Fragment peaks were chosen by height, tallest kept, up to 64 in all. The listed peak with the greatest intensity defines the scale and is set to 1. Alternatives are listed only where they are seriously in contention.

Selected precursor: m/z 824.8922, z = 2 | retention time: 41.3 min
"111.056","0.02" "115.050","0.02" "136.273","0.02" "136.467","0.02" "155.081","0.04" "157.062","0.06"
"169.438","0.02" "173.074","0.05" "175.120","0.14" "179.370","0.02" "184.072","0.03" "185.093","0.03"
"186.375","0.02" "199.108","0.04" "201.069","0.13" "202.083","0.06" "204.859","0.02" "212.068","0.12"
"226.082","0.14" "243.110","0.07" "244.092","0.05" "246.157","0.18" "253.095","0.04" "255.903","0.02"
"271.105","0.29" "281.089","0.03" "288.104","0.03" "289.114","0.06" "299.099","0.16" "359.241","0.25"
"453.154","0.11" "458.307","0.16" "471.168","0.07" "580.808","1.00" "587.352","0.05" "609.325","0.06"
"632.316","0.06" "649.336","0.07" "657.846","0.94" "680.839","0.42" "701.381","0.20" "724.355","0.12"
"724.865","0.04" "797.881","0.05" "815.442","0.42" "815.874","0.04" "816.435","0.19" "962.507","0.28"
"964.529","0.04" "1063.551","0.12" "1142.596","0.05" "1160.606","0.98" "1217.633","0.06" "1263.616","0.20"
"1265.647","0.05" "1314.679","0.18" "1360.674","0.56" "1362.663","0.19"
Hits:
- GSSPC(+57.02)PTFNNEVLAR: 99%
Molecular formula: C69H109N21O24S
Monoisotopic mass: 1647.7675 Da
Intensity explained: 44%
Bond coverage: 9 of 14
Organism: Homo sapiens
Observed mass: 1647.770 Da
Assigned peaks:
mz,ion
175.120,y1
185.093,int(SP)
199.108,int(PT)
226.082,int(NE-H2O)
244.092,int(NE)
246.157,y2
359.241,y3
458.307,y4
471.168,b5-H2O
580.808,y10++
587.352,y5
815.442,y7
962.507,y8
1063.551,y9
1142.596,y10-H2O
1160.606,y10

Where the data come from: Sample from Homo sapiens. Fragmentation method: HCD.